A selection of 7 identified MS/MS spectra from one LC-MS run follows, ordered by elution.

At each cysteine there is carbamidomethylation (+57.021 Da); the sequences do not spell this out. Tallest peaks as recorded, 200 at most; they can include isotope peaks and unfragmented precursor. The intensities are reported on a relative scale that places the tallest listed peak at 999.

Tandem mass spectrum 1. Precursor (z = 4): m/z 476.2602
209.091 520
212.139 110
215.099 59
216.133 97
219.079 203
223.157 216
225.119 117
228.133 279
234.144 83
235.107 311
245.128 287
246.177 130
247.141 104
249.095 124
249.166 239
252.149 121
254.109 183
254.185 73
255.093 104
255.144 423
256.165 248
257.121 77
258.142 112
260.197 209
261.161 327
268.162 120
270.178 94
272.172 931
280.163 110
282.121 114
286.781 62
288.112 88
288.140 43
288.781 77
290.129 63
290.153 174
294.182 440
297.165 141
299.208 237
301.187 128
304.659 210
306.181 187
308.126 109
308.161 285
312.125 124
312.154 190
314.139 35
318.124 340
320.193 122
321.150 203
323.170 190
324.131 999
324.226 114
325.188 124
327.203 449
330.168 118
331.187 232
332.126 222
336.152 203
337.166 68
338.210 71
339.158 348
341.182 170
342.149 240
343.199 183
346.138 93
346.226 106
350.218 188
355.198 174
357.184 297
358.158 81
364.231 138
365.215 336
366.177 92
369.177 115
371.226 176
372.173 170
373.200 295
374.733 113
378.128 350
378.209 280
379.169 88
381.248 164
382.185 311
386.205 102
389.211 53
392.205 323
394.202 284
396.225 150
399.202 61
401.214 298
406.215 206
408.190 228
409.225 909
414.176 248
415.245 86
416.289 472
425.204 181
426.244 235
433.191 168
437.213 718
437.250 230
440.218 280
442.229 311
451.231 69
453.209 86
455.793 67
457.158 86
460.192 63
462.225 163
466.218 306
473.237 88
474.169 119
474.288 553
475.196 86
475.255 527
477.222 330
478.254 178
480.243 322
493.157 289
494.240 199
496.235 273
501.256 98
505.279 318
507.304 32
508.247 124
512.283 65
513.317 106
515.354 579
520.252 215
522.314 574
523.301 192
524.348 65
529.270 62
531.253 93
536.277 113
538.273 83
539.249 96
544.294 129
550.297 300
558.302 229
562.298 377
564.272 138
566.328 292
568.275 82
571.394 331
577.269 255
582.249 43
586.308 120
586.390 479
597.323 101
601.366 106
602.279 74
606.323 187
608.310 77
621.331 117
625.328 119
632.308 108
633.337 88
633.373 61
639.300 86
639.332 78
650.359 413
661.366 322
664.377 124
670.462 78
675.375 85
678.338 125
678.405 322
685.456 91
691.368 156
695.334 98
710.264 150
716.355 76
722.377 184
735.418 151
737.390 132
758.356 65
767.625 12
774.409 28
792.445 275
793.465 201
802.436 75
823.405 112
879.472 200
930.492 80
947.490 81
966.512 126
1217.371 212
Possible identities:
- TTLADHLIASSGGGVLHPR - fairly high
Modifications: none
Formula: C82H136N26O26
Mass error: -0.1 ppm
Precursor neutral mass: 1901.012 Da
Peak identities:
y2: 272.172
y3: 409.225
y4: 522.314
y6: 678.405
y7: 735.418
y8: 792.445
y9: 879.472
y10: 966.512
b6: 639.300
b10++: 512.283
b17+++: 544.294
y2-NH3: 255.144
y3-NH3: 392.205
y4-NH3: 505.279
y6-NH3: 661.366
y6-NH3++: 331.187
b14-H2O++: 632.308

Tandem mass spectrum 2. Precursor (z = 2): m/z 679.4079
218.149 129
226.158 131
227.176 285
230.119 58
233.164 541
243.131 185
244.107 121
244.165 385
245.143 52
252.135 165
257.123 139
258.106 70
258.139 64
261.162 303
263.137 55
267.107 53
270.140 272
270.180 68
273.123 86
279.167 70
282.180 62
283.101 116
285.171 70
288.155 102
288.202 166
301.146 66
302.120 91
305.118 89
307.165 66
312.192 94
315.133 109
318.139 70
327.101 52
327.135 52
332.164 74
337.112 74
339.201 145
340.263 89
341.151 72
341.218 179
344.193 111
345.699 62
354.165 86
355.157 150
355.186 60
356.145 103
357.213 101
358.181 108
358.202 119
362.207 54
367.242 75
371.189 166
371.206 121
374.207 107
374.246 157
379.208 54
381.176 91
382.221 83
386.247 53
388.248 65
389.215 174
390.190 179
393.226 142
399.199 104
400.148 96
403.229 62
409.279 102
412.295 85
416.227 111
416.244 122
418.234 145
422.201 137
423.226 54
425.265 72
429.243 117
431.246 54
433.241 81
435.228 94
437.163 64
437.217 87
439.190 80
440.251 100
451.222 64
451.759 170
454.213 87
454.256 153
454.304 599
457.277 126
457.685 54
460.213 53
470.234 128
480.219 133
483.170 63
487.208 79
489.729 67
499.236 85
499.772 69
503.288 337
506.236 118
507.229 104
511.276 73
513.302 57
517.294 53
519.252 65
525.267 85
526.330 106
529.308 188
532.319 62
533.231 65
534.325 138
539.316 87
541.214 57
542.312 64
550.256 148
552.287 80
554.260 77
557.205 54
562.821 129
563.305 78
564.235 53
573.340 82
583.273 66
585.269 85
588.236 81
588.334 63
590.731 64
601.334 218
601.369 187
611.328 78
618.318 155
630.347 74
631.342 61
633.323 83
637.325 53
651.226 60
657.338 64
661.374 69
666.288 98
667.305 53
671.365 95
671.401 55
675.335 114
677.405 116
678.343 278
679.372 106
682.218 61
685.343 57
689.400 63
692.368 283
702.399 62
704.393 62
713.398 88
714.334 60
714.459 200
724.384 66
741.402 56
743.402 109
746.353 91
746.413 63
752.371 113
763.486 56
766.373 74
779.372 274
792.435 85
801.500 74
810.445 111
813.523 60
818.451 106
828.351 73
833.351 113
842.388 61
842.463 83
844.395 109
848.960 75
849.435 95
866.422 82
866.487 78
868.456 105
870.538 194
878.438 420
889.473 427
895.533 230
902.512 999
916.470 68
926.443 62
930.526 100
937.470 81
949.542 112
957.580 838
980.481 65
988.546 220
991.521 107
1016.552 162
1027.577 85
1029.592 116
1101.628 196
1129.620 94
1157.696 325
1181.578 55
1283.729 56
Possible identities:
- VTSISGVLFPLPK - high
Modifications: none
Formula: C65H108N14O17
Mass error: -0.3 ppm
Precursor neutral mass: 1356.801 Da
Peak identities:
y2: 244.165
y4: 454.304
y5: 601.369
y6: 714.459
y7: 813.523
y8: 870.538
y9: 957.580
y11: 1157.696
b3: 288.155

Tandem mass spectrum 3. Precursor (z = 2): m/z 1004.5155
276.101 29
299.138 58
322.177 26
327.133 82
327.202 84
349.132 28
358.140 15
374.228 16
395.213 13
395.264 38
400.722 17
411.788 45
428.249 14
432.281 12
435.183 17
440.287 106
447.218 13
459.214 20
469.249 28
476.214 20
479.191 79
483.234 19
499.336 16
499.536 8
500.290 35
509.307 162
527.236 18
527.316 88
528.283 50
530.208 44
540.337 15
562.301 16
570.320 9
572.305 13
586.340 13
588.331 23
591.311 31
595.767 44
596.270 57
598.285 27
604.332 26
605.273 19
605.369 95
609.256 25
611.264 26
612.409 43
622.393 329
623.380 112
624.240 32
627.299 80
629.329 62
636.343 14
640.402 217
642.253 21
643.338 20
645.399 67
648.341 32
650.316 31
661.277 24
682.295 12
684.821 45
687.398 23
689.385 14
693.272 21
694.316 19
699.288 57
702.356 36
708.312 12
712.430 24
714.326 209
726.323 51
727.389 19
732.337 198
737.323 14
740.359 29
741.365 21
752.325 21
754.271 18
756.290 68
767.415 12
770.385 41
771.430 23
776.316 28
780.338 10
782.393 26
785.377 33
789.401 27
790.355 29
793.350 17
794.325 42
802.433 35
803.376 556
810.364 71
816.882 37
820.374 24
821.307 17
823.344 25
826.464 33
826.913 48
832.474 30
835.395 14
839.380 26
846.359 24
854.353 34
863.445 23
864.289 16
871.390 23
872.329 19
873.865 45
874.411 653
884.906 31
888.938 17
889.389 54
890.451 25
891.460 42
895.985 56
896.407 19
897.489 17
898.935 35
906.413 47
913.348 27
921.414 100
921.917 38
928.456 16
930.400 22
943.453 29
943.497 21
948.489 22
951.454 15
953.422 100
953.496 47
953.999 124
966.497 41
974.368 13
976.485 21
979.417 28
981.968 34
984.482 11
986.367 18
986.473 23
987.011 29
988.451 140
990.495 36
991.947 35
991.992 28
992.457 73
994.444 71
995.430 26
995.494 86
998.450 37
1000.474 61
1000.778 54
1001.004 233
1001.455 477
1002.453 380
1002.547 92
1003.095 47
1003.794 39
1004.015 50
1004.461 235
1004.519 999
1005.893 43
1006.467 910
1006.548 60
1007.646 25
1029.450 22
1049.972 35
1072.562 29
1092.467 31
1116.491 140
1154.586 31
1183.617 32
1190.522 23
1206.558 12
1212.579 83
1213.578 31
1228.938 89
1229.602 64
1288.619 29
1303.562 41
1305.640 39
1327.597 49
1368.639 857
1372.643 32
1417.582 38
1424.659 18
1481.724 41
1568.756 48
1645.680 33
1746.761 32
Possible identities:
- VLNLSIPCTNM[+15.9949]LSNLFR - fairly high
Modifications: oxidation on M11
Formula: C87H146N24O26S2
Mass error: -5.8 ppm
Precursor neutral mass: 2007.016 Da
Peak identities:
y5: 636.343
y11: 1368.639
y11++: 684.821
y12: 1481.724
y13: 1568.756
b3: 327.202
b4: 440.287
b5: 527.316
b6: 640.402
b8: 897.489
b5-H2O: 509.307
b6-H2O: 622.393
b6-NH3: 623.380
a6: 612.409
parent++: 1004.519
int LNLS: 428.249
int TNM[+15.9949]L: 476.214
Likely also present: YYPTAEEVYGEDVETLVM[+15.9949]DEDEQPLEQPIIKPVR, 4+, precursor 1003.48. Ions: b2 327.133, y4 499.336, b5 596.270, b7 854.353, b8 953.422, b9 1116.491, b12 1417.582, b14 1645.680

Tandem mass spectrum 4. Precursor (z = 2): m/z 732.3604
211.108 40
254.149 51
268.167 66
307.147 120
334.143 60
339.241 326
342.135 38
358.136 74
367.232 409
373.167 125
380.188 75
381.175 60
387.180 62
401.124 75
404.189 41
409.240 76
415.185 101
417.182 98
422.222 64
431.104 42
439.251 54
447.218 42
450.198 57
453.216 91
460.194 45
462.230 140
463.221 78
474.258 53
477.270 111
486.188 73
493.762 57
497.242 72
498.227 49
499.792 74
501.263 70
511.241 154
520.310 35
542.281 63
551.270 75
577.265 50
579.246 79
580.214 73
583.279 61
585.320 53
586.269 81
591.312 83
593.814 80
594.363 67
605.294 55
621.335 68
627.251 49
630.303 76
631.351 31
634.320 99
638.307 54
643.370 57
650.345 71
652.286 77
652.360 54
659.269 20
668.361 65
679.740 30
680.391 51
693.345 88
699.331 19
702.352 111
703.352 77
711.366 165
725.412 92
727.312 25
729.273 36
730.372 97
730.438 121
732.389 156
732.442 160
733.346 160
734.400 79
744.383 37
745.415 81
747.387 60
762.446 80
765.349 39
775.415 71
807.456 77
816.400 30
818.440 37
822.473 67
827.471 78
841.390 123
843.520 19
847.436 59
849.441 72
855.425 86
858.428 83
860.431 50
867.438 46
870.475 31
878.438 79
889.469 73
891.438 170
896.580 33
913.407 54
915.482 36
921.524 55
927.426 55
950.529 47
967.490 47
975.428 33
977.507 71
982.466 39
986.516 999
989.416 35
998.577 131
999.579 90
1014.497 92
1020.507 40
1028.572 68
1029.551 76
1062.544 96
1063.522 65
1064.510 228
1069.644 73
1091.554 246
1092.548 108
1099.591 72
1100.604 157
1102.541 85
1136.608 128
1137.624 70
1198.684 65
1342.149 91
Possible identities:
- WWSLGSVWWEK - high
Modifications: none
Formula: C74H94N16O16
Mass error: +2.0 ppm
Precursor neutral mass: 1462.706 Da
Peak identities:
y3: 462.230
y5: 747.387
y7: 891.438
y9: 1091.554
b2: 373.167
b3: 460.194
b5: 630.303
b7: 816.400
y8-H2O: 986.516
y8-H2O++: 493.762
b6-H2O: 699.331

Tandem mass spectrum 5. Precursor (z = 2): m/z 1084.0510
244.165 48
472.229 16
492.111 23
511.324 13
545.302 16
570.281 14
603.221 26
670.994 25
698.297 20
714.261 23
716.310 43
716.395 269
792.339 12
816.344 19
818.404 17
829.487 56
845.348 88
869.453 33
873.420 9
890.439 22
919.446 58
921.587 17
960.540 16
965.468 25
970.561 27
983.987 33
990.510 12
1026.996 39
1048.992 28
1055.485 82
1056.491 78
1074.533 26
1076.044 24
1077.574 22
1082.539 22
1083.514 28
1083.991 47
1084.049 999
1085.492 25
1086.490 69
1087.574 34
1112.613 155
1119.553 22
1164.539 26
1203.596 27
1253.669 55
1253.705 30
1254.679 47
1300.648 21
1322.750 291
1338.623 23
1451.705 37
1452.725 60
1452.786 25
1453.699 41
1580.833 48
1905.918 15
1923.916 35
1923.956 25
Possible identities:
- ISAEGEEEPLPWLPEFVPK - fairly high
Modifications: none
Formula: C102H151N21O31
Mass error: -0.5 ppm
Precursor neutral mass: 2166.087 Da
Peak identities:
y2: 244.165
y6: 716.395
y7: 829.487
y9: 1112.613
y11: 1322.750
y13: 1580.833
y17++: 983.987
b7: 716.310
b8: 845.348
b10: 1055.485
b12: 1338.623
b13: 1451.705
b17: 1923.956
b7-H2O: 698.297
b17-H2O: 1905.918
parent++: 1084.049
b10 iso1: 1056.491

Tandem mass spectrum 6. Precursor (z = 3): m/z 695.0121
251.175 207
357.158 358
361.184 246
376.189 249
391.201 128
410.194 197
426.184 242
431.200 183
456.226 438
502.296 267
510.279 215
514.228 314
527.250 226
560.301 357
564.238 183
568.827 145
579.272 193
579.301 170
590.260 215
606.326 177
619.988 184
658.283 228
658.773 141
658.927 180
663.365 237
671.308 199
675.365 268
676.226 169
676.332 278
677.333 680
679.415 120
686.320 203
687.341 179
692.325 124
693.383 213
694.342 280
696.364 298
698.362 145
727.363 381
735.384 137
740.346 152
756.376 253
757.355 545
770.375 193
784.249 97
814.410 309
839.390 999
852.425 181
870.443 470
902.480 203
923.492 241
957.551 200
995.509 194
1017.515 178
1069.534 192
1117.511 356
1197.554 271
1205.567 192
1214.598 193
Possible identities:
- ATEPQMVLFNIYDDWLK - fairly high
Modifications: none
Formula: C97H143N21O28S
Mass error: +0.6 ppm
Precursor neutral mass: 2082.014 Da
Peak identities:
y5: 676.332
y6: 839.390
b5: 527.250
b6: 658.283
b7: 757.355
b8: 870.443
b9: 1017.515
y12-NH3++: 770.375
b8-H2O: 852.425
int PQM: 357.158
int NIY: 391.201
int PQMV: 456.226

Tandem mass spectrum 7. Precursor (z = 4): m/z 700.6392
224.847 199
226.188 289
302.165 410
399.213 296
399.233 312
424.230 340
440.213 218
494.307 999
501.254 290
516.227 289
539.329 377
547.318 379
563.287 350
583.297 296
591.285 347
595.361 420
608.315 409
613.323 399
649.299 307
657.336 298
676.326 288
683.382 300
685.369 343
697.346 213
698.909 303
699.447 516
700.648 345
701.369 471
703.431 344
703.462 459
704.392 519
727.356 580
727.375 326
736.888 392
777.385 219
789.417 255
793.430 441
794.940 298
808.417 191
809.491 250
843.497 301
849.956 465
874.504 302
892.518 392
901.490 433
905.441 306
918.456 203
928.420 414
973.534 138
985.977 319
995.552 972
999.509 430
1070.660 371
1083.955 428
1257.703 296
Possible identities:
- LQESAFLILAQLSQYVGETLTPHIK - fairly high
Modifications: none
Formula: C129H207N31O38
Mass error: +2.1 ppm
Precursor neutral mass: 2798.528 Da
Peak identities:
y4: 494.307
y5: 595.361
y7: 809.491
y9: 995.552
y11: 1257.703
y13++: 736.888
y14++: 793.430
b6: 676.326
b7: 789.417
b4-H2O: 440.213

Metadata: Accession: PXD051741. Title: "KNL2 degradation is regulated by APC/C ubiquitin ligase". Species sampled: Arabidopsis thaliana. Experimental condition: extract: IgG bead affinity purification, in-gel tryptic digest. Proteolysis was carried out with trypsin. Spectrometer: maXis.